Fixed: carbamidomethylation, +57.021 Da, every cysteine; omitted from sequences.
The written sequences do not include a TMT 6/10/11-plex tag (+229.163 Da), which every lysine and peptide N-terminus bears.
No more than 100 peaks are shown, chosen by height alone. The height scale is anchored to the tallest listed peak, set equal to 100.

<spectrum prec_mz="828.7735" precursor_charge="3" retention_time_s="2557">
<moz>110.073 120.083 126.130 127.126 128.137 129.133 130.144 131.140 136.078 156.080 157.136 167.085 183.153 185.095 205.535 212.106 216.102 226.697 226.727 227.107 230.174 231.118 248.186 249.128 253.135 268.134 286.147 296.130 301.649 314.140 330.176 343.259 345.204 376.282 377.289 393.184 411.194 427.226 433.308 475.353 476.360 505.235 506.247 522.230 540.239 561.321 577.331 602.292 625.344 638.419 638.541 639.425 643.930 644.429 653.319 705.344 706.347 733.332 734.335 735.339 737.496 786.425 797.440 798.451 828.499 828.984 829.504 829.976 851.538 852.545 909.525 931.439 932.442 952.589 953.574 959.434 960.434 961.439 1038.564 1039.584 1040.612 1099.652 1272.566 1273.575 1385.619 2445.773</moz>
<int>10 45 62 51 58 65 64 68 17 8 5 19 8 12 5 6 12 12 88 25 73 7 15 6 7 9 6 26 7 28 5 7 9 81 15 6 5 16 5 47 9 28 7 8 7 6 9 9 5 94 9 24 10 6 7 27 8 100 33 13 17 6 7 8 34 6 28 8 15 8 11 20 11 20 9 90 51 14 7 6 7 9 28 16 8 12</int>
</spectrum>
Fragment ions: 376.282 (y(1)), 475.353 (y(2)), 638.419 (y(3)), 737.496 (y(4)), 851.538 (y(5)), 952.589 (y(6)), 1099.652 (y(7)), 345.204 (b(1)), 505.235 (b(2)), 602.292 (b(3)), 733.332 (b(4)), 959.434 (b(6)), 1272.566 (b(9)), 705.344 (a(4)), 931.439 (a(6)), 167.085 (internal-PS-H2O), 185.095 (internal-PS), 216.102 (internal-TN), 227.107 (internal-PE), 231.118 (internal-FT-H2O), 249.128 (internal-FT), 296.130 (internal-EPS-H2O), 314.140 (internal-EPS), 330.176 (internal-SEL), 411.194 (internal-PEPS), 427.226 (internal-PSEL), 540.239 (internal-PEPSE), 653.319 (internal-PEPSEL), 120.083 (imm F), 136.078 (imm Y), 230.174 (whole tag), 126.130 (tag reporter), 127.126 (tag reporter), 128.137 (tag reporter), 129.133 (tag reporter), 130.144 (tag reporter), 131.140 (tag reporter), 377.289 (y(1) iso1), 476.360 (y(2) iso1), 506.247 (b(2) iso1), 639.425 (y(3) iso1), 706.347 (a(4) iso1), 734.335 (b(4) iso1), 735.339 (b(4) iso2), 852.545 (y(5) iso1), 932.442 (a(6) iso1), 960.434 (b(6) iso1), 961.439 (b(6) iso2), 1273.575 (b(9) iso1)
Top hit: DCPMPEPSELFTNVYVK (prob. 99%)
PTMs: only the fixed ones
Mass error: +20.3 ppm
Share of listed intensity explained: 78%
Backbone bonds with an ion: 13 of 16

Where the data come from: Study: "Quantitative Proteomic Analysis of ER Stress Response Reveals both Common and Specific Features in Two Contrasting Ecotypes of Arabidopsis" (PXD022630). The sample analysed here came from Arabidopsis thaliana. Recorded for this sample: material: whole seedlings. Proteins were proteolysed with trypsin. Instrument: Q Exactive, HCD.